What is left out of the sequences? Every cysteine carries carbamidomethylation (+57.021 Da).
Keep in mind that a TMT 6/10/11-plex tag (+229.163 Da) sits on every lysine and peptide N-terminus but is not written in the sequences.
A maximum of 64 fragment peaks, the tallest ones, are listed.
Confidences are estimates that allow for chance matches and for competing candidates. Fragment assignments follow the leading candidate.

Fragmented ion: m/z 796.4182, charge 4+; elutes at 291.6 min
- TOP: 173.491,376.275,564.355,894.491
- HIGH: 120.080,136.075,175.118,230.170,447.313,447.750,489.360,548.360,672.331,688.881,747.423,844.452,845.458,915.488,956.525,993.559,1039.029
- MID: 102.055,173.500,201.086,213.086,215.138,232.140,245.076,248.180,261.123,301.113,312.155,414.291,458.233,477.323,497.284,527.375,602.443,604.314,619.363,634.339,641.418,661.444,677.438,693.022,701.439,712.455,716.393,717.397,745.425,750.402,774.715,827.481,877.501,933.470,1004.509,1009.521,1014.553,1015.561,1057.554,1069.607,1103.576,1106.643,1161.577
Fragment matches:
376.275: y1
489.360: y2
602.443: y3
877.501: y5
604.314: b4
717.397: b5
933.470: b7
1004.509: b8
1103.576: b9
102.055: imm E
136.075: imm Y
230.170: whole tag
Leading candidate: ASESISEAVQETEAPYISIACDLIK - 90%
Mass error: -1.0 ppm
Matched intensity: 21%
Cleavages seen: 9 of 24
Taxon: Sus scrofa
Order taken from the database: A1-S4, S6-E7, Q10-A20, C21-D22

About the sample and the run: The biological source of the sample is Sus scrofa domesticus. Enzyme: trypsin. Recorded with HCD fragmentation (instrument: Orbitrap Fusion).